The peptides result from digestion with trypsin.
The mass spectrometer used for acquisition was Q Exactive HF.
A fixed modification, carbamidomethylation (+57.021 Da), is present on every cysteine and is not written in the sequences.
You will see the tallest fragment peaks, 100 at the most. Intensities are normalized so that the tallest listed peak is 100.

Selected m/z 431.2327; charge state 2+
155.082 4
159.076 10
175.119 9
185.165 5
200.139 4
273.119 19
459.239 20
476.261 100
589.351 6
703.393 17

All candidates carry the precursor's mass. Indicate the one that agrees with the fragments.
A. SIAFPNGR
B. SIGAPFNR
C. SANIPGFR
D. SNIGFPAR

C; SANIPGFR. Series b and y, matched ions: 1 for A, 1 for B, 6 for C and 1 for D.

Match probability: 0.99
Assignments:
476.261 y(4)
459.239 y(4)-NH3
273.119 b(3)
703.393 y(6)
159.076 b(2)
175.119 y(1)
589.351 y(5)
155.082 internal PG